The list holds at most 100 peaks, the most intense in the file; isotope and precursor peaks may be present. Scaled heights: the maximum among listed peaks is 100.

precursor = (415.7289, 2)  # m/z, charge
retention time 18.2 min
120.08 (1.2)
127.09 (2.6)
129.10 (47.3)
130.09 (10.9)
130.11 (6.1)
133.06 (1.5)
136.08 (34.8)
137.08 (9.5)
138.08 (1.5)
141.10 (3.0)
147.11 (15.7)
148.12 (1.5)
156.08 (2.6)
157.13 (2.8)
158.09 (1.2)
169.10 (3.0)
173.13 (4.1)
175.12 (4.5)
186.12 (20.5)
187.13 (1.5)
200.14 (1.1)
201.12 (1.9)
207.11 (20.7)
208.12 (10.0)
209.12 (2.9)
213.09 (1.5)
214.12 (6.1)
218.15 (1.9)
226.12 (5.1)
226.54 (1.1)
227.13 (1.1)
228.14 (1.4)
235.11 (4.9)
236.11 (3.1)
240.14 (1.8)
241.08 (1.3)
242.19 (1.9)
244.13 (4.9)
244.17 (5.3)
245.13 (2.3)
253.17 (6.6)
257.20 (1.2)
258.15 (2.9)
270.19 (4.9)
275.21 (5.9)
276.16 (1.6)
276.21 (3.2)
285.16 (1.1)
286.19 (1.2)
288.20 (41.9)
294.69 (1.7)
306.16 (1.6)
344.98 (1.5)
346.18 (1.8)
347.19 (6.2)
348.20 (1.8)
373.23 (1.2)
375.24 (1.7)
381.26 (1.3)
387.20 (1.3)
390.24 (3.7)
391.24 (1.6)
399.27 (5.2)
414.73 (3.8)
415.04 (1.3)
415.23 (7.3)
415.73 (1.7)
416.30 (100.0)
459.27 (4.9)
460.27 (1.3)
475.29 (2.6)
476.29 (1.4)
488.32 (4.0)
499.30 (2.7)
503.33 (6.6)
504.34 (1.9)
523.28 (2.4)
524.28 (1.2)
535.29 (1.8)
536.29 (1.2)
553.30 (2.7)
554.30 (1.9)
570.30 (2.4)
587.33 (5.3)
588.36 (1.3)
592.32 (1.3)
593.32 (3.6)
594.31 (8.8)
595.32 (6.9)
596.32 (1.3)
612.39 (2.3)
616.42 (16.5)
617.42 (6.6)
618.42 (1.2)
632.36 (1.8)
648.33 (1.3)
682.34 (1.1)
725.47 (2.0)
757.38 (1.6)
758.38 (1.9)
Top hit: GSVQLNGR, leaning
Fragment ions: y1-NH3 158.09 | y1 175.12 | b3-H2O 226.12 | b3 244.13 | y3 346.18 | prec(2+) 415.73 | y4 459.27 | y4 M+1 460.27 | y5-NH3 570.30 | y5 587.33

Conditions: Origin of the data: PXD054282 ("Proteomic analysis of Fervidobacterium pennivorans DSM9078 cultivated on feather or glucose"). This sample is of Fervidobacterium pennivorans DSM 9078 origin. Sample details: strain: DSM 9078; genome: CP003260. Proteins were cut into peptides with trypsin. Instrument | Orbitrap Exploris 480.